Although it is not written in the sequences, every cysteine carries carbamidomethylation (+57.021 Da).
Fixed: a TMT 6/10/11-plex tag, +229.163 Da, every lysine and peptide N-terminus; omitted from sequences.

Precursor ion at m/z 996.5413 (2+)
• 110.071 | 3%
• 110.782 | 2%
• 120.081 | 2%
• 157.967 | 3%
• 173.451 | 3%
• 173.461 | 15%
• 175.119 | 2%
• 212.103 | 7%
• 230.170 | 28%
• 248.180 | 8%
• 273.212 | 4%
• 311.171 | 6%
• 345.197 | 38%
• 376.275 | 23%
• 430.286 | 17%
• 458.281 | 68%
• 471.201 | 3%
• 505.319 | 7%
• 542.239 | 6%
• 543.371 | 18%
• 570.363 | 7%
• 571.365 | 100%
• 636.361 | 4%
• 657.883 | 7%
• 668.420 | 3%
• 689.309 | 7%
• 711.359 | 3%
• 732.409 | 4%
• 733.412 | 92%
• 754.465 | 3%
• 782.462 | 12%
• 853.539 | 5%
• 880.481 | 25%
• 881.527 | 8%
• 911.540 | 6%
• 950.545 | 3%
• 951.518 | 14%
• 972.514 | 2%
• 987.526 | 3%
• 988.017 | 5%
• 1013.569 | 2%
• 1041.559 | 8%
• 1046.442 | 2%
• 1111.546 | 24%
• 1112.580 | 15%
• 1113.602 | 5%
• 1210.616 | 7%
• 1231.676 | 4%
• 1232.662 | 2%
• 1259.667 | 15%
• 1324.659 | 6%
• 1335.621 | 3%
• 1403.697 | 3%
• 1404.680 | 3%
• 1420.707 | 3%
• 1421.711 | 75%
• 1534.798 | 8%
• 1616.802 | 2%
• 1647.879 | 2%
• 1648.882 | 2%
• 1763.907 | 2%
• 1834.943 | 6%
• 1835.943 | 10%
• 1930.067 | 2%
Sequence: DLLPNVCAFPMEK
Confidence: 99%
Chemical formula: C84[13C]8H148N18[15N]2O24S2 | Theoretical neutral mass: 1991.0626 Da | Explained intensity: 85% | Backbone bonds with an ion: 12 of 12 | From protein: Kunitz-type protease inhibitor 3 (SPINT3, P49223)
Peak labels: 571.365: b3+, 733.412: y4+, 1421.711: y10+, 458.281: b2+, 345.197: b1+, 230.170: whole tag, 880.481: y5+, 1111.546: y7+, 376.275: y1+, 543.371: a3+, 430.286: a2+, 1259.667: b9+, 951.518: y6+, 782.462: b5+, 881.527: b6+, 1041.559: b7+, 1534.798: y11+, 689.309: int. PNVCAF, 1210.616: y8+, 505.319: y2+, 212.103: int. PN, 1324.659: y9+, 311.171: int. PNV, 542.239: int. PNVCA, 988.017: p-NH3++, 853.539: a6+, 1231.676: a9+, 636.361: y3+, 471.201: int. PNVC, 1403.697: y10-H2O+, 668.420: b4+, 987.526: p-H2O++, 754.465: a5+, 1404.680: y10-NH3+, 711.359: y10++, 1648.882: y12+ isotope, 1616.802: b12+, 1013.569: a7+, 1647.879: y12+, 120.081: immonium F

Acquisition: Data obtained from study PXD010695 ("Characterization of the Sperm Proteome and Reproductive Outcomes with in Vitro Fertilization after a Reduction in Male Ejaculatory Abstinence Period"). Source organism: Homo sapiens. Digestion protease: trypsin. Recorded with HCD fragmentation (instrument: Orbitrap Fusion).